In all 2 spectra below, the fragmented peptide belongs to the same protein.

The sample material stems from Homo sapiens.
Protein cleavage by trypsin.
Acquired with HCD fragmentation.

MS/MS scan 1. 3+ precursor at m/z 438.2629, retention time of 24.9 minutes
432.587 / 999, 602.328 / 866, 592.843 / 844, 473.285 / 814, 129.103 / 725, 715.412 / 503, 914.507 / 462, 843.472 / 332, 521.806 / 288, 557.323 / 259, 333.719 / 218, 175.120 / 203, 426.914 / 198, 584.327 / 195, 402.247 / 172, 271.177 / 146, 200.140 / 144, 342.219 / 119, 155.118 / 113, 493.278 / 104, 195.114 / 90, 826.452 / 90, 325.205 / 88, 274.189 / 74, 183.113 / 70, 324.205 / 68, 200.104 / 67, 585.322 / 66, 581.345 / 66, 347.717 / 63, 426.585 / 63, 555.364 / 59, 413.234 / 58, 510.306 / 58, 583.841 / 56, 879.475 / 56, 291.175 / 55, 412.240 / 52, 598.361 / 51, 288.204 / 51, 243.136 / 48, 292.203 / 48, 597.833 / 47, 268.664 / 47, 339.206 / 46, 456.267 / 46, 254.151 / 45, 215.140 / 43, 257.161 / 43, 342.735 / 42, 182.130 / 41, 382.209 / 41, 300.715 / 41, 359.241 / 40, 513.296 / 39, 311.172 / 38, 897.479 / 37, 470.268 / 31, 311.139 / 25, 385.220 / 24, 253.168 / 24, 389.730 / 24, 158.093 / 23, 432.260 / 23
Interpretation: KAAKAQLEAQVR (near certain)
Identified fragments: 432.587: precursor-NH3(3+), 602.328: y5, 592.843: y11(2+), 473.285: y4, 715.412: y6, 914.507: y8, 843.472: y7, 521.806: y9(2+), 557.323: y10(2+), 175.120: y1, 584.327: y11-NH3(2+), 402.247: y3, 271.177: b3, 200.140: b2, 826.452: y7-NH3, 274.189: y2, 183.113: b2-NH3, 200.104: AQ internal, 581.345: b6-NH3, 347.717: b7-NH3(2+), 413.234: y7-H2O(2+), 583.841: y11-H2O(2+), 291.175: b6-NH3(2+), 412.240: b8-NH3(2+), 243.136: LE internal, 456.267: b9(2+), 254.151: b3-NH3, 215.140: LE-CO internal, 257.161: y2-NH3, 182.130: b2-H2O, 513.296: y9-NH3(2+), 897.479: y8-NH3, 385.220: y3-NH3, 253.168: b3-H2O, 158.093: y1-NH3, 432.260: precursor-H2O(3+)

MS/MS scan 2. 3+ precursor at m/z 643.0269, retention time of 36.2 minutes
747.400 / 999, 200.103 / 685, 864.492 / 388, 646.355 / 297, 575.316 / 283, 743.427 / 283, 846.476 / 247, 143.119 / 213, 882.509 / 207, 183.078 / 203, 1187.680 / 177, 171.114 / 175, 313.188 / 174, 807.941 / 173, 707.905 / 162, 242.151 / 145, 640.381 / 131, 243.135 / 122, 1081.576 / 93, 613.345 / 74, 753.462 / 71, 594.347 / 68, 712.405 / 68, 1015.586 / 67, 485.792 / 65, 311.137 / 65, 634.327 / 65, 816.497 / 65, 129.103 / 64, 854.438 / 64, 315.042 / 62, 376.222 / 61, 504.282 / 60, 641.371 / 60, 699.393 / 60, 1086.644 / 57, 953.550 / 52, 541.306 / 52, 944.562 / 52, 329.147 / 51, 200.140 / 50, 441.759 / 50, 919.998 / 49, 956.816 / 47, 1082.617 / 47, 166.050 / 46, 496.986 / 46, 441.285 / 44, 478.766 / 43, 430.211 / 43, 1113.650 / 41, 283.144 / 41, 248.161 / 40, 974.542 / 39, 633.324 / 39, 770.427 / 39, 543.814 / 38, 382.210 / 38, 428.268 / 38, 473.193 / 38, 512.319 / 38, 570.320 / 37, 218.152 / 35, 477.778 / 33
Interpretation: (ac)-KAAKAQLEAQVTAAQGATK (near certain)
Identified fragments: 747.400: y8, 200.103: AQ internal, 864.492: b8-H2O, 646.355: y7, 575.316: y6, 846.476: y9, 143.119: a1, 882.509: b8, 171.114: b1, 313.188: b3, 807.941: y16(2+), 242.151: b2, 640.381: b6, 243.135: LE internal, 753.462: b7, 712.405: b14(2+), 311.137: EAQ-H2O internal, 129.103: y1-H2O, 376.222: y4, 504.282: y5, 641.371: b12(2+), 953.550: b9, 541.306: b10(2+), 329.147: EAQ internal, 200.140: AK internal, 441.759: b8(2+), 441.285: b4, 478.766: y10-H2O(2+), 248.161: y2, 974.542: y10, 512.319: b5

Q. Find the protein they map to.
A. Protein FAM9A (FAM9A, Q8IZU1).

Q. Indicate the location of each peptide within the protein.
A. KAAKAQLEAQVTAAQGATK (11-29), KAAKAQLEAQVR (54-65).

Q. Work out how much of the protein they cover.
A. They account for 31 of the protein's 332 residues (9%).